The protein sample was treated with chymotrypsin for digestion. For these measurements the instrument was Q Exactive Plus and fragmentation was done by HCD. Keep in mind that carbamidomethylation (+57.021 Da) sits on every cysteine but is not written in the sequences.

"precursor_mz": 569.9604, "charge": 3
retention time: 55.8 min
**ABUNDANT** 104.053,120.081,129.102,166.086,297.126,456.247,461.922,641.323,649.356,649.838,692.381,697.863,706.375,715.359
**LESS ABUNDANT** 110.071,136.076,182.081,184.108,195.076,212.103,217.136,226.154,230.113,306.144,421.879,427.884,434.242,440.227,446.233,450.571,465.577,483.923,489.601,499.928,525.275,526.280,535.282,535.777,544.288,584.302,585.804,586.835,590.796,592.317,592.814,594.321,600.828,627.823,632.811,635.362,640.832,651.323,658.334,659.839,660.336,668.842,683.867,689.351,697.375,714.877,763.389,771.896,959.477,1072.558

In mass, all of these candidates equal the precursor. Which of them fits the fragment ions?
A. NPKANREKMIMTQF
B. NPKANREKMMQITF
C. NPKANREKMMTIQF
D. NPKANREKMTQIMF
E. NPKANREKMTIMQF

Answer D: NPKANREKMTQIMF. Match counts for b and y ions: 5 for A, 5 for B, 6 for C, 9 for D and 6 for E.

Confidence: very strong
Ion assignments:
  166.086 y1
  120.081 Imm-F
  104.053 Imm-M
  649.838 b11²⁺
  706.375 b12²⁺
  297.126 y2
  697.863 b12-NH3²⁺
  641.323 b11-NH3²⁺
  195.076 b2-NH3
  640.832 b11-H2O²⁺
  535.282 b9²⁺
  184.108 a2
  585.804 b10²⁺
  771.896 b13²⁺
  230.113 internal-TQ
  697.375 b12-H2O²⁺
  212.103 b2
  763.389 b13-NH3²⁺
  226.154 internal-PK
  526.280 b9-H2O²⁺
  525.275 b5